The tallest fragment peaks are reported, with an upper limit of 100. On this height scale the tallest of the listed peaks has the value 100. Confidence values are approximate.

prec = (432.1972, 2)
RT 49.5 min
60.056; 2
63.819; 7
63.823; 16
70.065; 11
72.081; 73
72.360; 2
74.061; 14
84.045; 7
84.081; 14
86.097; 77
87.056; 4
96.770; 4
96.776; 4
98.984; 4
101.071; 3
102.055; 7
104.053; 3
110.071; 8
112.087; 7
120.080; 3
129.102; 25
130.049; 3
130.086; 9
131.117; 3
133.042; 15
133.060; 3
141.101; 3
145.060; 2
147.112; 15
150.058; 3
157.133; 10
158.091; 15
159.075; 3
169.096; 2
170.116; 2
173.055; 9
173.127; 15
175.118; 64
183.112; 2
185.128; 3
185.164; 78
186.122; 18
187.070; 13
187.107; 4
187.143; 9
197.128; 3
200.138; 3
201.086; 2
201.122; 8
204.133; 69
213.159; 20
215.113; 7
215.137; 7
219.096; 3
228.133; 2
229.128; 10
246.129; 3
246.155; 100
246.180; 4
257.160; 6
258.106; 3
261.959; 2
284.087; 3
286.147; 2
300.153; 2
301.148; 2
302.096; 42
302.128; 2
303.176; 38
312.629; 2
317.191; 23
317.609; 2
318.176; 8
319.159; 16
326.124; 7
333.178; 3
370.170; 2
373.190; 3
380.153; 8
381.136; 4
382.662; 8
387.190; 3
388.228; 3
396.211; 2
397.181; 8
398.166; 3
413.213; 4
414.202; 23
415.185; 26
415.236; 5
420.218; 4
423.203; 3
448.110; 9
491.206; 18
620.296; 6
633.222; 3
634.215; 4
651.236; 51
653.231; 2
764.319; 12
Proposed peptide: VLC(+57.02)GDN(+0.98)GK
Reliability: near certain, 99%
Competing matches: none in contention
Monoisotopic mass: 862.3855 Da | Share of listed intensity explained: 45% | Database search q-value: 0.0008
Explained peaks: 185.164 [a(2)], 86.097 [immonium L/I], 72.081 [immonium V], 204.133 [y(2)], 651.236 [y(6)], 129.102 [y(1)-H2O], 213.159 [b(2)], 491.206 [y(5)], 186.122 [y(2)-H2O], 319.159 [y(3)], 147.112 [y(1)], 133.042 [immonium C(cam)], 84.081 [immonium K-NH3], 764.319 [y(7)], 448.110 [internal C(+57.02)GDN(+0.98)], 130.086 [y(1)-NH3], 382.662 [y(7) 2+], 326.124 [y(6) 2+], 634.215 [y(6)-NH3], 187.107 [y(2)-NH3], 373.190 [b(3)], 633.222 [y(6)-H2O], 301.148 [y(3)-H2O], 317.609 [y(6)-NH3 2+]

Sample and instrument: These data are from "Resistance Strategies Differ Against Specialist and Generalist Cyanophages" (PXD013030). Sample details: organism: Synechococcus; treatment: cyanophage infection. Proteolysis was carried out with trypsin. The peptide ions were fragmented by HCD; the mass spectrometer was Q Exactive.